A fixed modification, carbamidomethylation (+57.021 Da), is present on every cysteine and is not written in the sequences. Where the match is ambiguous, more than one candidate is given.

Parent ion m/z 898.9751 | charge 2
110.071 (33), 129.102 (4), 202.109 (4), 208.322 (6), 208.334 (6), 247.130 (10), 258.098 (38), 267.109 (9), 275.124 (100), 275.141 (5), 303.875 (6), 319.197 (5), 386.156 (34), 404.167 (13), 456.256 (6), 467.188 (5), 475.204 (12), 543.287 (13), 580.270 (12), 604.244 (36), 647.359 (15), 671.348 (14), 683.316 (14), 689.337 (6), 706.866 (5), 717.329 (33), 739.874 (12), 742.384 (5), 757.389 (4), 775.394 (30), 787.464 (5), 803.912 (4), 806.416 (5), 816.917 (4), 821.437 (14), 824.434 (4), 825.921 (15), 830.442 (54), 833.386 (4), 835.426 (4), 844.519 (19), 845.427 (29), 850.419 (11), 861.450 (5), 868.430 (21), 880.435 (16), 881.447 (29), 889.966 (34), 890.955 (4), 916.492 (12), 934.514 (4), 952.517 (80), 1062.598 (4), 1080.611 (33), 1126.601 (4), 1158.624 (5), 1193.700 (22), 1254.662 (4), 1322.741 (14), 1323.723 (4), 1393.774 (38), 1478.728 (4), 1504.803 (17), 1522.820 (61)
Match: HHEAEIKPLAQSHATK, 75%; HHEAELKPLAQSHATK, 25%
These differ only by I and L, which have the same mass.
Fragment ions (best match): 110.071 [imm. H]; 129.102 [y1-H2O]; 247.130 [a2]; 267.109 [HE internal]; 275.124 [b2]; 319.197 [y3]; 386.156 [b3-H2O]; 404.167 [b3]; 456.256 [y4]; 467.188 [HEAE internal]; 475.204 [b4]; 543.287 [y5]; 604.244 [b5]; 671.348 [y6]; 689.337 [a6]; 717.329 [b6]; 739.874 [b13^2+]; 742.384 [y7]; 775.394 [b14^2+]; 816.917 [b15-H2O^2+]; 821.437 [y15-H2O^2+]; 825.921 [b15^2+]; 830.442 [y15^2+]; 845.427 [b7]; 889.966 [p-H2O^2+]; 934.514 [y9-H2O]; 952.517 [y9]; 1062.598 [y10-H2O]; 1080.611 [y10]; 1126.601 [b10]; 1193.700 [y11]; 1254.662 [b11]; 1322.741 [y12]; 1393.774 [y13]; 1478.728 [b13]; 1504.803 [y14-H2O]; 1522.820 [y14]

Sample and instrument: The sample was prepared from Homo sapiens. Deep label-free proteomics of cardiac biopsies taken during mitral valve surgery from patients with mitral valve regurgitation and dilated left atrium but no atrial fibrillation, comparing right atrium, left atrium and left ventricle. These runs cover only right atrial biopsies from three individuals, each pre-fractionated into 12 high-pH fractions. Recorded for this sample: material: right atrium biopsy; clinical group: mitral valve regurgitation; fraction: 1. For digestion, trypsin was used. The peptide ions were fragmented by HCD; the mass spectrometer was Q Exactive.